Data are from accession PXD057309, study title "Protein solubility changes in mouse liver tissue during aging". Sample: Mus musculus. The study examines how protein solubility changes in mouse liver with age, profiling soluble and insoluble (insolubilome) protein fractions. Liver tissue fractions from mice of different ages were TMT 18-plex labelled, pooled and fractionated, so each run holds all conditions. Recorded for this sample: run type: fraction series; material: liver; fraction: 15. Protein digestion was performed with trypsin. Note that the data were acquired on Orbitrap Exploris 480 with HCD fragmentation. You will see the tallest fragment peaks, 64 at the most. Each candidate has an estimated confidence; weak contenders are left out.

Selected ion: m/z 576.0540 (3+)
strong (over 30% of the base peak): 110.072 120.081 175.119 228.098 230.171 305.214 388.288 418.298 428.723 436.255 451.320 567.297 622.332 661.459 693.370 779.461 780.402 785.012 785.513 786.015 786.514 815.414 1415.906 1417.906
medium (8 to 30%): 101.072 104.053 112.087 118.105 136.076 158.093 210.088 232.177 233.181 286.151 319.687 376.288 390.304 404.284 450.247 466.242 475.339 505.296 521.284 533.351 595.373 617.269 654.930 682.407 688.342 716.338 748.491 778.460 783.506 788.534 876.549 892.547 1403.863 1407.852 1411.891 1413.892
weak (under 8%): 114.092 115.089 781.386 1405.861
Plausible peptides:
1. (tmtpro)-LK(tmtpro)QSPLK(tmtpro) (high)
Modified residues: a TMTpro tag on the N-terminus, a TMTpro tag on K2 and a TMTpro tag on K7; Elemental formula: C61[13C]21H143N13[15N]6O19; Mass error: +3.9 ppm; From protein: Phospholysine phosphohistidine inorganic pyrophosphate phosphatase (Lhpp, Q9D7I5); Residues the ladder does not order: P5-L6
Annotated peaks: 451.320 [y1], 661.459 [y3], 748.491 [y4], 876.549 [y5], 654.930 [y6^2], 418.298 [b1], 533.351 [b4^2], 390.304 [a1], 101.072 [imm Q], 305.214 [tag ion]
Likely co-fragmented peptide: (tmtpro)-VK(tmtpro)LPSGSK(tmtpro), charge 3, m/z 576.71; its peaks: 595.373 [y3], 682.407 [y4], 779.461 [y5], 892.547 [y6]